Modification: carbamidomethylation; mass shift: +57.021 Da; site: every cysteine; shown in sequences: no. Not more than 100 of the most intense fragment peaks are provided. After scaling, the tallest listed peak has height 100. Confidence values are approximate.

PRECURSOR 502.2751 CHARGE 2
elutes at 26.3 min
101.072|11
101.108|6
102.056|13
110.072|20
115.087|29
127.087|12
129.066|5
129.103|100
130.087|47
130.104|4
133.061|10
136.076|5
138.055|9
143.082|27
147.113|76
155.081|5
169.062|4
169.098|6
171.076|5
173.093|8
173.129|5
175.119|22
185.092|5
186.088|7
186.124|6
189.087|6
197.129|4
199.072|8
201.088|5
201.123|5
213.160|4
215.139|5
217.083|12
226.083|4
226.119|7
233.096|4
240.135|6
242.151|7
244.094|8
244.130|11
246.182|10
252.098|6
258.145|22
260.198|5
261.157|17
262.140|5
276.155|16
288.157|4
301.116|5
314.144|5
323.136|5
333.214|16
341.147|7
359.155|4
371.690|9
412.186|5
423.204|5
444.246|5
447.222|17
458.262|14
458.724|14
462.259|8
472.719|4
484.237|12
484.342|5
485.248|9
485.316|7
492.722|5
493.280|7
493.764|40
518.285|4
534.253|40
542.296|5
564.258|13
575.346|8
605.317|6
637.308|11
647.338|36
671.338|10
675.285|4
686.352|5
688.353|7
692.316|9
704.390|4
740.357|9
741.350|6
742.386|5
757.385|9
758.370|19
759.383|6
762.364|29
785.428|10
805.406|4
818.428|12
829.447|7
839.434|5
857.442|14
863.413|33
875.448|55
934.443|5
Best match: KGNELESVK
Match confidence: confident
Monoisotopic mass: 1002.5346 Da
Share of listed intensity explained: 40%
Cleavages seen: 8 of 8
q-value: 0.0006
Organism: Danio rerio
Precursor neutral mass: 1002.536 Da
Fragment ions:
147.113 → y1
246.182 → y2
333.214 → y3
462.259 → y4
575.346 → y5
704.390 → y6
818.428 → y7
875.448 → y8
186.124 → b2
542.296 → b5
671.338 → b6
758.370 → b7
857.442 → b8
129.103 → y1-H2O
130.087 → y1-NH3
444.246 → y4-H2O
169.098 → b2-NH3
412.186 → b4-NH3
740.357 → b7-H2O
741.350 → b7-NH3
839.434 → b8-H2O
101.108 → a1
829.447 → a8
493.764 → parent-NH3 2+
301.116 → GNE internal
102.056 → Imm-E
Likely also present: AATDLSGENK (2+), giving b2 143.082, b3 244.130, y2 261.157, b4 359.155, y4 447.222, y5 534.253, y6 647.338, y7 762.364, y8 863.413

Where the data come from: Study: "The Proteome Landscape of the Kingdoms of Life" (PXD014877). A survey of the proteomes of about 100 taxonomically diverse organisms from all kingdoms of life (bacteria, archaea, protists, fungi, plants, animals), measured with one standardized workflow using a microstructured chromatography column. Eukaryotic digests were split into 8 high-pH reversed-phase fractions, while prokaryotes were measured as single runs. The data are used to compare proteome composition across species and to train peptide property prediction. The sample: organism: Gallus gallus; fraction: high-pH fraction 7. Protease for the digest: trypsin. Fragment spectra were generated by HCD and measured on Q Exactive.